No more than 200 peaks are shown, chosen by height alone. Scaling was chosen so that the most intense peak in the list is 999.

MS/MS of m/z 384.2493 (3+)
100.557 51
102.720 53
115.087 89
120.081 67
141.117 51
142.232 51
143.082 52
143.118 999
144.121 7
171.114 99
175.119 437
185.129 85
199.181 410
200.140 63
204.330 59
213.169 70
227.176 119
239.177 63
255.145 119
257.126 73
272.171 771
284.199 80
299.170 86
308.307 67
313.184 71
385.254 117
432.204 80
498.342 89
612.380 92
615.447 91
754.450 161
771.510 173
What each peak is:
175.119	y(1) +R
272.171	y(2) +P
498.342	y(4) +LL
612.380	y(5) +N
754.450	y(7) +AA
171.114	b(2) +GI
284.199	b(3) +L
255.145	y(2)-17
143.118	a(2)
115.087	int. AA-28
143.082	int. AA
185.129	int. IA
199.181	int. IL-28
227.176	int. IL
257.126	int. AAN
299.170	int. ANL
144.121	a(2) iso1
Sequences that fit:
* GILIAANLLPR | very high
Modifications: none | Chemical formula: C53H95N15O13 | Precursor error: +2.3 ppm | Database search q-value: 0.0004 | Measured neutral mass: 1149.726 Da | Order not shown by the fragments: G1-I2

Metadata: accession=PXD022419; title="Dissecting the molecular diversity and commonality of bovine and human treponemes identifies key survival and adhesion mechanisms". Sample conditions: organism: Treponema pedis; material: cell pellet. The protease here was trypsin. What were the spectra measured on? Q Exactive.